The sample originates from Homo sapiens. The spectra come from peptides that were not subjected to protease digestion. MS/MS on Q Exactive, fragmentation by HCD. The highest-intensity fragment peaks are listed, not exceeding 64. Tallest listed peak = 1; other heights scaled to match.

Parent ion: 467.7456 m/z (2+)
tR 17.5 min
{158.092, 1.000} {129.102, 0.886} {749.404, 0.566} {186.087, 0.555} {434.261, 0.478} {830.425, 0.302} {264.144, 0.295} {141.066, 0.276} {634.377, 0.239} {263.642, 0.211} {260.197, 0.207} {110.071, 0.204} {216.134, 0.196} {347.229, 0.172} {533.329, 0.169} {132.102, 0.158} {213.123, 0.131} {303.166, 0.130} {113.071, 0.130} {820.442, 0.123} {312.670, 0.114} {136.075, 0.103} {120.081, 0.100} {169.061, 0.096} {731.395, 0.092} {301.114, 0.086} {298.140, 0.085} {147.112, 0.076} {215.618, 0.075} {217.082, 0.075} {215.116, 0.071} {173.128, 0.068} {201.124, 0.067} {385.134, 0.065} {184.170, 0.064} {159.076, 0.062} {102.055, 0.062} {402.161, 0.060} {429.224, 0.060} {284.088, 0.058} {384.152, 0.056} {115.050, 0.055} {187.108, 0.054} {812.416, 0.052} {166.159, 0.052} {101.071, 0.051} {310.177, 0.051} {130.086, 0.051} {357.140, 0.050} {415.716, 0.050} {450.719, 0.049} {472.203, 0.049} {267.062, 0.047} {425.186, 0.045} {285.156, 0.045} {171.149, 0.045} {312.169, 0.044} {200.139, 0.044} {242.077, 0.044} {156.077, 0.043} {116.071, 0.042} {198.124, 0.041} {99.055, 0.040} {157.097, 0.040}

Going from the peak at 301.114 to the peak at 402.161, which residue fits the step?
The gap equals 101.047 and corresponds to threonine (T), which has a residue mass of 101.048.

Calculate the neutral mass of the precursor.
Multiplying (m/z − 1.00728) by 2 gives a neutral mass of 933.477 Da.

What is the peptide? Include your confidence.
NADTVSSKL 0.99

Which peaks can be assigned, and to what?
132.10 [y1] | 158.09 [a2] | 169.06 [b2-NH3] | 173.13 [internal TV-CO] | 186.09 [b2] | 187.11 [internal VS] | 198.12 [internal SK-H2O] | 201.12 [internal TV] | 216.13 [internal SK] | 217.08 [internal DT] | 260.20 [y2] | 284.09 [b3-NH3] | 285.16 [internal SSK-H2O] | 301.11 [b3] | 303.17 [internal SSK] | 347.23 [y3] | 384.15 [b4-H2O] | 385.13 [b4-NH3] | 402.16 [b4] | 434.26 [y4] | 533.33 [y5] | 634.38 [y6] | 731.40 [y7-H2O] | 749.40 [y7] | 820.44 [y8]